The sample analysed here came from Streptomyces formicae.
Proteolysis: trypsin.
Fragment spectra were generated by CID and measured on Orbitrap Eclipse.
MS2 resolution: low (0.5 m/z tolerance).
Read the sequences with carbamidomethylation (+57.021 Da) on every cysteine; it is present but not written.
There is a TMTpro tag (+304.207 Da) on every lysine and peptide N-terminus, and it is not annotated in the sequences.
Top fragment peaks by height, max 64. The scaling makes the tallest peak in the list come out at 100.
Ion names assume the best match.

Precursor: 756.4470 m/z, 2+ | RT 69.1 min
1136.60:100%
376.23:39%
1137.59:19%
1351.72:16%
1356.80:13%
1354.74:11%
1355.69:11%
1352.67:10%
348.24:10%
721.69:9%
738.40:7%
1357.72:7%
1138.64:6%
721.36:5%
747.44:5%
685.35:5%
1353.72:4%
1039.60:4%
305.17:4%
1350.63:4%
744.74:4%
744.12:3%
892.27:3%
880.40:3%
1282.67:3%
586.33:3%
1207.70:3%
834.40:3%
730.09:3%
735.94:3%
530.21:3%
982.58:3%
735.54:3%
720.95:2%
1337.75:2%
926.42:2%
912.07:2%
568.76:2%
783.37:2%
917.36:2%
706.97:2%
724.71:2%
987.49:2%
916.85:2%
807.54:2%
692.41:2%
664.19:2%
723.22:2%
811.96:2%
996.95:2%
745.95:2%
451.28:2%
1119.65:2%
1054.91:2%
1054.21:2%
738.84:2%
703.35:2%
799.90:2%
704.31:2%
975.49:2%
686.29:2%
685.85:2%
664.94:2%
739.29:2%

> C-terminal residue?
R (arginine).

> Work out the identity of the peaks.
y5 at 586.33, y9 at 982.58, y11 at 1136.60, b1 at 376.23, b3 at 530.21, b7 at 926.42, b9 at 1138.64, b11 at 1337.75, y11-NH3 at 1119.65, a1 at 348.24, parent-H2O(2+) at 747.44, y11 isotope at 1137.59

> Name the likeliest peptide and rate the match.
APGPEGLLVQAR (secure)

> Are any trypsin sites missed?
No missed sites.

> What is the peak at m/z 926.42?
m/z 926.42 is identified as b7, representing the first 7 residues (APGPEGL), charge 1+.